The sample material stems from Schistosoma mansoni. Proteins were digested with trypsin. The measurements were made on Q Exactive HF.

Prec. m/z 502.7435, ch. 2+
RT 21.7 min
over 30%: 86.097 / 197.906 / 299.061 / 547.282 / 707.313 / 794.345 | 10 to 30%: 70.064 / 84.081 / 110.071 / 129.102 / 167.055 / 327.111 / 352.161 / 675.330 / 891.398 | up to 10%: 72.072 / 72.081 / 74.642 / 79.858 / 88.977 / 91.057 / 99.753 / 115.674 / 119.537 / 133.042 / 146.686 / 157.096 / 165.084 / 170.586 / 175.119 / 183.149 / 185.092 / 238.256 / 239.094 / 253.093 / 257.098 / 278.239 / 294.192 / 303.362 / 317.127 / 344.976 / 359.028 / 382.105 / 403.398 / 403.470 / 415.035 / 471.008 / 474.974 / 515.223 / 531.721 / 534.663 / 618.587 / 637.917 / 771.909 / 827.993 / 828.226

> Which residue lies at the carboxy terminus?
Arginine, i.e. R.

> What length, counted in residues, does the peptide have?
The peptide is 9 residues long.

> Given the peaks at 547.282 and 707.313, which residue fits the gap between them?
gap=160.031; residue=cysteine (C) with carbamidomethylation; residue mass=160.031

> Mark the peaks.
ion	m/z
y5	547.28
y7	794.35
imm. L/I	86.10
y6	707.31
imm. P	70.06
y8	891.40
y1	175.12
internal PS	185.09
a2	183.15
internal PS-CO	157.10
imm. C(cam)	133.04

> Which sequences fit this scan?
IPSC[+57.0215]PSSTR
How sure: very high, 99%